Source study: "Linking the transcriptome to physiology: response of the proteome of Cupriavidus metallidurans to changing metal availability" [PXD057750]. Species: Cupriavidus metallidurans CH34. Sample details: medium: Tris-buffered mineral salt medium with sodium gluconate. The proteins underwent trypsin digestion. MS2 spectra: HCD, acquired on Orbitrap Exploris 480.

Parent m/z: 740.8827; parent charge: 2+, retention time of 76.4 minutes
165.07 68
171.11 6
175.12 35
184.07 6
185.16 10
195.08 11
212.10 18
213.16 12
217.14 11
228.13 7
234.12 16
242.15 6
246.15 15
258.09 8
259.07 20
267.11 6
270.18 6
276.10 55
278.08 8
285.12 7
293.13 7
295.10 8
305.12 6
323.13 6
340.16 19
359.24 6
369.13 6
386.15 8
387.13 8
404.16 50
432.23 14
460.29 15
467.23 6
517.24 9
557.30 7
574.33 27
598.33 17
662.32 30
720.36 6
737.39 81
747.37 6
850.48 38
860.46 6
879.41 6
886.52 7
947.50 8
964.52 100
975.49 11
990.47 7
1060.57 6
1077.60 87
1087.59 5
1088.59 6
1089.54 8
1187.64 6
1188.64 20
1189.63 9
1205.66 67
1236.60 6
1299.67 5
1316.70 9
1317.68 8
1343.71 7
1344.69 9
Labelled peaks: 175.12 is y1, 246.15 is y2, 359.24 is y3, 460.29 is y4, 574.33 is y5, 737.39 is y6, 850.48 is y7, 964.52 is y8, 1077.60 is y9, 1205.66 is y10, 276.10 is b2, 404.16 is b3, 517.24 is b4, 557.30 is y5-NH3, 720.36 is y6-NH3, 947.50 is y8-NH3, 1060.57 is y9-NH3, 1187.64 is y10-H2O, 1188.64 is y10-NH3, 1316.70 is y11-NH3, 212.10 is b2-CH4SO, 258.09 is b2-H2O, 259.07 is b2-NH3, 340.16 is b3-CH4SO, 386.15 is b3-H2O, 387.13 is b3-NH3, 228.13 is int(LN), 242.15 is int(QL)
Peptide: M(+15.99)QQLNIYNTLAR [0.99]
PTMs: oxidation on M1
Precursor error: +0.3 ppm
Bond coverage: 10 of 11
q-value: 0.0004
Organism: Cupriavidus metallidurans
Cleavage: one end was not made by the enzyme
Residues whose order the peaks leave open: M1-Q2